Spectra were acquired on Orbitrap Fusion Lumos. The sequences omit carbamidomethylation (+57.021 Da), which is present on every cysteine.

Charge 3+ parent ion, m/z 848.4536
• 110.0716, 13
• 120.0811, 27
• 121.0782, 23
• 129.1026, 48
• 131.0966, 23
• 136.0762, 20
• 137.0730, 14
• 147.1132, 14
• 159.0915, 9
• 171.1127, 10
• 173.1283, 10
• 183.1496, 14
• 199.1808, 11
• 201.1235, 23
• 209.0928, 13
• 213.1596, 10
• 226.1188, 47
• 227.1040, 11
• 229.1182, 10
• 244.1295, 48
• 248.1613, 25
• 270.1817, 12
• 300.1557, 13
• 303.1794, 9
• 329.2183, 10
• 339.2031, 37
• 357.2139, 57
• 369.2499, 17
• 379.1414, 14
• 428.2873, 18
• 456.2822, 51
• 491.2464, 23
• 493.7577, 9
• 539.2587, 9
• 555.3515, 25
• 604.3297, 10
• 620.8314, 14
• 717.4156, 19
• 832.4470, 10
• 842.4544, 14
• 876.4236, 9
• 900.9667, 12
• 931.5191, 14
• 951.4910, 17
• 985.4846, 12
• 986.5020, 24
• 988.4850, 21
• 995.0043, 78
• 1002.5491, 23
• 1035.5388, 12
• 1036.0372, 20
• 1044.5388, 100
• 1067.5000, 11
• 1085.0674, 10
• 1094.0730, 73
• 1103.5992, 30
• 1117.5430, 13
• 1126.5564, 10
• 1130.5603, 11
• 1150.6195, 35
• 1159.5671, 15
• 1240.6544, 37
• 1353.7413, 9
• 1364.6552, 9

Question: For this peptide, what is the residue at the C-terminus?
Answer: Lysine, K.

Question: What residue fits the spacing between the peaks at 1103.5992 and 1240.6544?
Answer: gap=137.0552; residue=histidine (H); residue mass=137.0589

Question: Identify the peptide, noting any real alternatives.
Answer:
  DKLVVSTSCSLLHTAVDLINETK, confident, 99%

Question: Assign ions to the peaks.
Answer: 147.11 = y1 | 248.16 = y2 | 491.25 = y4 | 604.33 = y5 | 717.42 = y6 | 832.45 = y7 | 931.52 = y8 | 1002.55 = y9 | 1103.60 = y10 | 1240.65 = y11 | 620.83 = y11^2 | 1353.74 = y12 | 900.97 = y16^2 | 951.49 = y17^2 | 995.00 = y18^2 | 1044.54 = y19^2 | 1094.07 = y20^2 | 1150.62 = y21^2 | 244.13 = b2 | 357.21 = b3 | 456.28 = b4 | 555.35 = b5 | 129.10 = y1-18 | 1035.54 = y19-18^2 | 1085.07 = y20-18^2 | 226.12 = b2-18 | 227.10 = b2-17 | 339.20 = b3-18 | 329.22 = a3 | 428.29 = a4 | 842.45 = precursor-18^3 | 171.11 = int. AV | 173.13 = int. SL-28 | 201.12 = int. SL | 213.16 = int. LV | 229.12 = int. DL | 110.07 = H immonium | 1036.04 = y19-18^2+i

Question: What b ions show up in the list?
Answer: b2, b3, b4 and b5.

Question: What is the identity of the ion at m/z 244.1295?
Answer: The identity of the m/z 244.1295 peak is b2: the first 2 residues (DK), charge 1+.

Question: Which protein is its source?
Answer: 5-methyltetrahydropteroyltriglutamate--homocysteine methyltransferase 1 (MS1, O50008), residues 320 to 342; number of other genes with the same peptide: 1.

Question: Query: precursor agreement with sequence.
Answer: Theory gives m/z 848.4510; the error is then +3.0 ppm.